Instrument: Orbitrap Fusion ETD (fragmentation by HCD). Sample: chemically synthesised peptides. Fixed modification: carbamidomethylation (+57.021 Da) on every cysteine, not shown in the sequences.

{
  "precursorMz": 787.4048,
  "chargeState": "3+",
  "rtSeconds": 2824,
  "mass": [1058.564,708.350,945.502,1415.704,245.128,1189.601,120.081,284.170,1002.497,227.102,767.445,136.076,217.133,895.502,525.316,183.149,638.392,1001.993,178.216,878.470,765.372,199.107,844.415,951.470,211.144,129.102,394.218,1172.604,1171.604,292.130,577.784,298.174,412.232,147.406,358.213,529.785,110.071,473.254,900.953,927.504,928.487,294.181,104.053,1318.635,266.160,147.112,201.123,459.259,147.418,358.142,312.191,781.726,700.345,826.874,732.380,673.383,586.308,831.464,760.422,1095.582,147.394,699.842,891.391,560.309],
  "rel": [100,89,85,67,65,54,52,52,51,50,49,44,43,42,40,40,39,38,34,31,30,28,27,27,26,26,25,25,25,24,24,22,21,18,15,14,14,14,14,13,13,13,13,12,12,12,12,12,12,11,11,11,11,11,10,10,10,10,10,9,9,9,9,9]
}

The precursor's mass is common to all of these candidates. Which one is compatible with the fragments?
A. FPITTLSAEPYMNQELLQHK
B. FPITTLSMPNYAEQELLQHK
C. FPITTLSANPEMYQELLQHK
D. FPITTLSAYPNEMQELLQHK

C, FPITTLSANPEMYQELLQHK. How many b and y ions match? 20 for A, 19 for B, 27 for C and 20 for D.

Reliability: 0.98
Explained peaks: {"y1": 147.112, "y2": 284.170, "y3": 412.232, "y4": 525.316, "y5": 638.392, "y6": 767.445, "y7": 895.502, "y8": 1058.564, "y8++": 529.785, "y9": 1189.601, "y10": 1318.635, "y11": 1415.704, "y11++": 708.350, "y12++": 765.372, "y14++": 844.415, "y15++": 900.953, "y16++": 951.470, "y17++": 1001.993, "b2": 245.128, "b3": 358.213, "b4": 459.259, "b5": 560.309, "b6": 673.383, "b7": 760.422, "b8": 831.464, "b9": 945.502, "b11": 1171.604, "y1-H2O": 129.102, "y2-H2O": 266.160, "y3-H2O": 394.218, "y7-NH3": 878.470, "y9-NH3": 1172.604, "y9-H2O++": 586.308, "y11-NH3++": 699.842, "b9-H2O": 927.504, "b9-NH3": 928.487, "a2": 217.133, "parent-NH3+++": 781.726, "PI-CO internal": 183.149, "PE-CO internal": 199.107, "LS internal": 201.123, "PI internal": 211.144, "PE internal": 227.102, "YQ internal": 292.130, "PIT-H2O internal": 294.181, "PIT internal": 312.191, "PEM internal": 358.142, "Imm-M": 104.053, "Imm-H": 110.071, "Imm-F": 120.081, "Imm-Y": 136.076, "y11-NH3++ iso1": 700.345, "y17++ iso1": 1002.497}